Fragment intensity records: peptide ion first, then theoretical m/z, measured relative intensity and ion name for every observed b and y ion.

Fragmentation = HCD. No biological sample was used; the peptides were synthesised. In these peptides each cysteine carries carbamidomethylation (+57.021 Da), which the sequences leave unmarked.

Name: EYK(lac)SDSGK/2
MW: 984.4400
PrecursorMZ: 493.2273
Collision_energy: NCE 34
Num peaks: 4
147.113 2 y1
204.134 1 y2
493.225 100 y5
493.229 100 b3

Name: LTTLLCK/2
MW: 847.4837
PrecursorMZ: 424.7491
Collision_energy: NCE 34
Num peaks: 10
147.113 18 y1
215.139 37 b2
267.159 4 y4++
307.143 100 y2
316.187 10 b3
420.228 51 y3
429.271 3 b4
533.312 22 y4
634.359 41 y5
735.407 26 y6

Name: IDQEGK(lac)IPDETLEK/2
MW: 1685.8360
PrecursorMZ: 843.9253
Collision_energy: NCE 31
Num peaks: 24
147.113 10 y1
229.118 14 b2
276.155 6 y2
357.177 15 b3
389.239 9 y3
486.219 6 b4
490.287 12 y4
543.241 7 b5
601.319 4 y10++
619.330 7 y5
729.870 1 y12++
734.357 4 y6
743.357 15 b6
770.872 1 b13++
787.383 1 y13++
831.409 100 y7
856.441 4 b7
944.494 31 y8
1144.610 7 y9
1197.563 1 b10
1201.631 30 y10
1298.611 1 b11
1330.674 8 y11
1573.759 1 y13

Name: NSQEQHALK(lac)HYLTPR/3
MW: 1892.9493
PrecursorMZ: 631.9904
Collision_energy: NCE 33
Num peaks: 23
175.119 45 y1
202.082 17 b2
272.172 25 y2
373.219 28 y3
393.716 29 y6++
486.303 56 y4
493.775 17 y7++
585.835 18 y9++
623.302 5 b10++
649.367 100 y5
654.365 55 y10++
724.301 6 b6
782.915 26 y12++
786.426 69 y6
795.338 7 b7
846.944 12 y13++
890.460 10 y14++
908.422 14 b8
986.542 24 y7
1099.626 28 y8
1108.538 14 b9
1170.663 33 y9
1307.722 7 y10

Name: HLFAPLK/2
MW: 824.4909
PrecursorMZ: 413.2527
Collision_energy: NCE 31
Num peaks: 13
147.113 84 y1
251.150 78 b2
260.197 9 y2
283.658 6 b5++
288.181 1 y5++
357.250 70 y3
398.219 15 b3
428.287 15 y4
469.256 100 b4
566.309 9 b5
575.355 44 y5
679.393 10 b6
688.439 26 y6

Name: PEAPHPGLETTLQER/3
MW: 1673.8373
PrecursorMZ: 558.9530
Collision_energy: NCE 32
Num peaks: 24
175.119 100 y1
227.103 22 b2
266.629 2 b5++
273.156 3 y4++
298.140 15 b3
343.666 1 b7++
432.220 9 y3
464.730 21 b9++
495.267 2 y8++
532.251 24 b5
545.304 11 y4
572.304 35 y10++
629.304 8 b6
640.833 17 y11++
689.360 10 y12++
724.878 13 y13++
789.400 16 y14++
799.410 6 b8
876.442 26 y7
928.452 5 b9
989.526 10 y8
1046.548 17 y9
1130.548 1 b11
1143.600 10 y10

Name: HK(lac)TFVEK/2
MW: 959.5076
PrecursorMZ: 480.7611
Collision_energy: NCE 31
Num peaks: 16
147.113 100 y1
276.155 43 y2
293.653 3 b4++
312.174 1 y5++
338.182 90 b2
343.187 2 b5++
375.224 11 y3
407.708 1 b6++
412.232 3 y6++
439.230 17 b3
522.292 8 y4
586.298 45 b4
623.340 36 y5
685.367 47 b5
814.409 30 b6
823.456 33 y6

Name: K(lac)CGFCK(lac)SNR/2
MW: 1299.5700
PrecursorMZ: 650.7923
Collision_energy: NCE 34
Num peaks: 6
175.119 59 y1
289.162 36 y2
376.194 88 y3
418.175 100 b3
576.310 80 y4
940.431 90 y7

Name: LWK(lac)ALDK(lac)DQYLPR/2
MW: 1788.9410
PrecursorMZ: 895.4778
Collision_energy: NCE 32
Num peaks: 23
175.119 100 y1
272.172 88 y2
385.256 15 y3
496.264 9 y7++
500.279 48 b7++
500.287 48 b3
548.319 11 y4
571.324 13 b4
610.320 3 y9++
676.378 37 y5
745.896 4 y11++
791.405 15 y6
799.435 2 b6
808.422 3 b12++
838.936 2 y12++
991.521 35 y7
999.551 2 b7
1106.548 48 y8
1114.578 3 b8
1219.632 24 y9
1290.669 34 y10
1490.785 24 y11
1518.784 1 b11

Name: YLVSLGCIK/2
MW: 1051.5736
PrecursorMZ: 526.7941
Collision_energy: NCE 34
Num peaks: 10
147.113 9 y1
260.197 11 y2
277.155 48 b2
376.223 2 b3
420.228 9 y3
477.249 31 y4
590.333 23 y5
677.365 76 y6
776.433 100 y7
889.518 14 y8

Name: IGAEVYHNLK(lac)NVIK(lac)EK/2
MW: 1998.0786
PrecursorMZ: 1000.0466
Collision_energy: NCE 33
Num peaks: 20
147.113 32 y1
171.113 25 b2
242.150 44 b3
276.155 23 y2
371.193 15 b4
470.261 41 b5
476.271 100 y3
589.356 28 y4
656.338 26 b11++
683.888 17 y10++
770.383 36 b7
802.467 14 y6
884.426 22 b8
997.510 21 b9
1197.626 22 b10
1229.710 22 y9
1311.669 33 b11
1366.769 46 y10
1410.738 33 b12
1523.822 18 b13

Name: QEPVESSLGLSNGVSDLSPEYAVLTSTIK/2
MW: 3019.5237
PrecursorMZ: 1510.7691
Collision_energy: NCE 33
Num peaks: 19
147.113 20 y1
258.108 33 b2
260.197 12 y2
355.161 18 b3
361.245 13 y3
448.277 39 y4
454.230 9 b4
549.324 73 y5
583.272 12 b5
662.408 76 y6
761.477 49 y7
832.514 43 y8
995.577 22 y9
1221.672 100 y11
1308.705 52 y12
1421.789 24 y13
1623.848 24 y15
1779.938 14 y17
1981.012 19 y19

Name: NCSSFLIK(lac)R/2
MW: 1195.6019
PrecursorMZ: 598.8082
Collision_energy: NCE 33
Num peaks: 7
175.119 18 y1
375.235 24 y2
488.319 33 y3
601.403 39 y4
748.472 32 y5
835.504 51 y6
922.536 100 y7

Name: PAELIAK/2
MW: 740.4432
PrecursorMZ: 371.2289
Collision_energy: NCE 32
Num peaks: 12
147.113 100 y1
169.097 53 b2
218.150 59 y2
298.140 42 b3
322.703 3 y6++
331.234 24 y3
411.224 16 b4
444.318 36 y4
524.308 16 b5
573.361 47 y5
595.345 2 b6
644.398 11 y6